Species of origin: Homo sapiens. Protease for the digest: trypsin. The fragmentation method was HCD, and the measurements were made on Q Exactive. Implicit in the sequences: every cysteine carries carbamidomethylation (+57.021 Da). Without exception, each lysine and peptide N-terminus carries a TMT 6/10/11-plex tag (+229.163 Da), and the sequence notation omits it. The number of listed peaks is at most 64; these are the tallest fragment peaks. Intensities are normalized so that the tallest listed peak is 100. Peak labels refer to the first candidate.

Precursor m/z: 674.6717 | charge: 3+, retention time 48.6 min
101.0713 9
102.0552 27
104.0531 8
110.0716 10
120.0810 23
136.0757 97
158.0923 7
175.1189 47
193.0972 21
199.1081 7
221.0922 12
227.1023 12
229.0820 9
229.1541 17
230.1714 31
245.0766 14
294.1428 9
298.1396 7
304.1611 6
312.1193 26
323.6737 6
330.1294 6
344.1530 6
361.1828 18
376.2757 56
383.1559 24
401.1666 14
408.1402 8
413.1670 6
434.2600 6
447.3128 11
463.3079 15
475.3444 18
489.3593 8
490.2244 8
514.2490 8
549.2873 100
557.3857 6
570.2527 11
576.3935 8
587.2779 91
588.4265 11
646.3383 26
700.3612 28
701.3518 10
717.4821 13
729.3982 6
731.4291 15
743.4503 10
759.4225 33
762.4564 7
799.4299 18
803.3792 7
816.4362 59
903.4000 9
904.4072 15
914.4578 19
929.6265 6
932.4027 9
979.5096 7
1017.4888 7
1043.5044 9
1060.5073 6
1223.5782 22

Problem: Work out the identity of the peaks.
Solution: 175.12 [y1 +R], 361.18 [y3 +AD], 490.22 [y4 +E], 587.28 [y5 +P], 294.14 [y5++], 700.36 [y6 +I], 799.43 [y7 +V], 914.46 [y8 +D], 1043.50 [y9 +E], 434.26 [b2 +FG], 549.29 [b3 +D], 646.34 [b4 +P], 759.42 [b5 +L], 979.51 [b7 +GY], 1223.58 [b9 +ED], 158.09 [y1-NH3], 344.15 [y3-NH3], 570.25 [y5-NH3], 731.43 [a5], 193.10 [internal GY-CO], 199.11 [internal PE-CO], 221.09 [internal GY], 227.10 [internal PE], 245.08 [internal ED], 298.14 [internal PEA], 408.14 [internal YED], 413.17 [internal PEAD], 102.06 [Imm-E], 120.08 [Imm-F], 136.08 [Imm-Y], 230.17 [tag ion]

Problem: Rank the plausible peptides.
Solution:
* FGDPLGYEDVIPEADR (almost certain)

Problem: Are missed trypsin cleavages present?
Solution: No missed sites.

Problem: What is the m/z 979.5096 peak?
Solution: m/z 979.5096 represents b7, namely the first 7 residues (FGDPLGY), charge 1+.

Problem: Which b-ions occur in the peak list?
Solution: b2, b3, b4, b5, b7 and b9.

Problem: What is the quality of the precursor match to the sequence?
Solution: By calculation the m/z is 674.6721, which means an error of -0.6 ppm.